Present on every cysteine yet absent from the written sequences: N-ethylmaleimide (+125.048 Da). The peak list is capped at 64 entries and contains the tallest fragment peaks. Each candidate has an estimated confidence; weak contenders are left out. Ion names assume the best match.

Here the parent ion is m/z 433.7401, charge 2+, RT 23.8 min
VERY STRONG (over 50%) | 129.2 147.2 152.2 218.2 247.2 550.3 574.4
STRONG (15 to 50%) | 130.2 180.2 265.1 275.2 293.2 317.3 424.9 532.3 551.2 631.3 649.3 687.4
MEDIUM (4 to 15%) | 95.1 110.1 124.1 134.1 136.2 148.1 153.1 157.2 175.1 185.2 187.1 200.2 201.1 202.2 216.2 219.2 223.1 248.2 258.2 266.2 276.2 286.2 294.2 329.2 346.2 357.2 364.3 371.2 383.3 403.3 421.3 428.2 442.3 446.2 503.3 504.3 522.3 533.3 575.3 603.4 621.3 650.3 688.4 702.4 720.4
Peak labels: 147.2 y1 | 218.2 y2 | 317.3 y3 | 446.2 y4 | 503.3 y5 | 574.4 y6 | 687.4 y7 | 180.2 b1 | 293.2 b2 | 364.3 b3 | 421.3 b4 | 550.3 b5 | 649.3 b6 | 720.4 b7 | 129.2 y1-H2O | 200.2 y2-H2O | 428.2 y4-H2O | 275.2 b2-H2O | 346.2 b3-H2O | 403.3 b4-H2O | 532.3 b5-H2O | 631.3 b6-H2O | 702.4 b7-H2O | 152.2 a1 | 265.1 a2 | 522.3 a5 | 424.9 precursor-H2O^2 | 110.1 immonium H | 533.3 b5-H2O isotope | 551.2 b5 isotope | 575.3 y6 isotope | 650.3 b6 isotope | 688.4 y7 isotope
Possible sequences:
* (ac)-HLAGEVAK (85%)
PTMs: acetylation on the N-terminus; Chemical formula: C38H63N11O12; Precursor mass error: -0.1 ppm; Intensity explained: 75%; Cleavages seen: 7 of 7; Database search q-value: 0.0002; Measured neutral mass: 865.466 Da; Order not shown by the fragments: none

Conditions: The study covers Homo sapiens and Mus musculus. In situ TCA precipitation, lysis with NEM thiol blocking, acetone re-precipitation, in-gel trypsin digestion; C18 nanoLC 130-min gradient, Orbitrap Fusion Lumos with FAIMS (-40/-55/-70 V), DDA with HCD and ion-trap MS2. Recorded for this sample: extract: in-gel tryptic digest. Protease: trypsin. Fragmentation: HCD; instrument: Orbitrap Fusion Lumos. The fragment scans are low resolution (about ±0.5 m/z).